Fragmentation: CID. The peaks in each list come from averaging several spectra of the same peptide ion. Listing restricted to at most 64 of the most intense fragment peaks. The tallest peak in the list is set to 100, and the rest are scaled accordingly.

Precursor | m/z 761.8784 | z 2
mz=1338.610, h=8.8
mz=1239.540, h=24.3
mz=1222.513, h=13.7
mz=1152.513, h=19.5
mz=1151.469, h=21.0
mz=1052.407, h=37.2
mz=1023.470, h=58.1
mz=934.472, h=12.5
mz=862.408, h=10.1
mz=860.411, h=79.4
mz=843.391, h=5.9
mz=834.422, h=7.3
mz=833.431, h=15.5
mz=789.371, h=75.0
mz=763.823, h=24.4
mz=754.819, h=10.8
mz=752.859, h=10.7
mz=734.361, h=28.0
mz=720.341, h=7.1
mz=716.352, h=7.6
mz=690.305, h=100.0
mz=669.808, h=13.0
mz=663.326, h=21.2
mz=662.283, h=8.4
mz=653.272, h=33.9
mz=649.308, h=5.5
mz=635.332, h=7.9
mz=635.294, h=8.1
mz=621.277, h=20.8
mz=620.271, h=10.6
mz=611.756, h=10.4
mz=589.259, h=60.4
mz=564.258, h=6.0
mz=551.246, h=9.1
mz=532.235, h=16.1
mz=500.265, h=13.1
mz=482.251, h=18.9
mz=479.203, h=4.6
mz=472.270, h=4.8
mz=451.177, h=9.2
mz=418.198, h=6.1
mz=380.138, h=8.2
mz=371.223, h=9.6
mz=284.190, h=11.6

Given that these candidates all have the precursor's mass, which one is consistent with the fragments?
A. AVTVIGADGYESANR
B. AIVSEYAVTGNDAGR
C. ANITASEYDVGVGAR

Option B.

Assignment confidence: near certain
Ion assignments: 418.198 is y4; 532.235 is y5; 589.259 is y6; 690.305 is y7; 789.371 is y8; 860.411 is y9; 1023.470 is y10; 1152.513 is y11; 1239.540 is y12; 620.271 is y12++; 1338.610 is y13; 669.808 is y13++; 284.190 is b3; 371.223 is b4; 500.265 is b5; 663.326 is b6; 734.361 is b7; 833.431 is b8; 934.472 is b9; 843.391 is y9-NH3; 1222.513 is y12-NH3; 611.756 is y12-NH3++; 482.251 is b5-H2O; 716.352 is b7-H2O; 472.270 is a5; 635.332 is a6; 752.859 is precursor-H2O++; 380.138 is internal SEY; 451.177 is internal SEYA; 479.203 is internal VSEY; 834.422 is b8 isotope